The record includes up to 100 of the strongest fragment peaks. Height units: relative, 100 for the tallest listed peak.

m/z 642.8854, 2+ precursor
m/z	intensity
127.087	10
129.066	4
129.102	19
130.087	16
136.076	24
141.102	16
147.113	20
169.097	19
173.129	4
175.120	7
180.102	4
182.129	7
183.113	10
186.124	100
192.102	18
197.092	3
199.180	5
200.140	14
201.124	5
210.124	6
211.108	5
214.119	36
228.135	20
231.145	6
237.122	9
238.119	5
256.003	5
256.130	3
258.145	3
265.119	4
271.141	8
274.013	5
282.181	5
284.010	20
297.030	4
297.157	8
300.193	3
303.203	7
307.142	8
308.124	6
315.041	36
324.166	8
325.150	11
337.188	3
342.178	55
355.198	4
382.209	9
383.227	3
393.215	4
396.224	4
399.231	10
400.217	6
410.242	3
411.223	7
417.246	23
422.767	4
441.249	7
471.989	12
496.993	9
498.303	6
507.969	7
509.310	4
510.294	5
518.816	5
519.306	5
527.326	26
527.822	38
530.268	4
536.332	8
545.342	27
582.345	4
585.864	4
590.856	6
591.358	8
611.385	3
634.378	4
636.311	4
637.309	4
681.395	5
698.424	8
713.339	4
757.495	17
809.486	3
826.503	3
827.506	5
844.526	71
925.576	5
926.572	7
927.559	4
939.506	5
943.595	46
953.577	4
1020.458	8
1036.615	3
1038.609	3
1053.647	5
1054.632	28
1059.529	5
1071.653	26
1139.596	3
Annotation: y1-H2O 129.10; y1-NH3 130.09; y1 147.11; int. SL-CO 173.13; int. SL-H2O 183.11; a2 186.12; b2-NH3 197.09; int. VQ-CO 200.14; int. SL 201.12; b2 214.12; int. VQ 228.14; int. NGV 271.14; int. VSL-H2O 282.18; int. VSL 300.19; y3 303.20; b3-H2O 324.17; b3-NH3 325.15; b3 342.18; y4-NH3 400.22; y4 417.25; y8^2 422.77; b4 441.25; y10-H2O^2 527.33; y10-NH3^2 527.82; y10^2 536.33; y5 545.34; y11^2 585.86; parent-NH3^2 634.38; y7 757.50; y8-NH3 827.51; y8 844.53; y9-H2O 925.58; y9-NH3 926.57; y9 943.60; y10-H2O 1053.65; y10-NH3 1054.63; y10 1071.65
Candidate peptides:
1. NVQVSLVKNGVK [near certain, 99%]
Modified residues: none
Formula: C56H101N17O17
Neutral mass: 1283.756 Da

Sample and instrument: The sample is from Homo sapiens. Protease used: trypsin. Fragmented by HCD.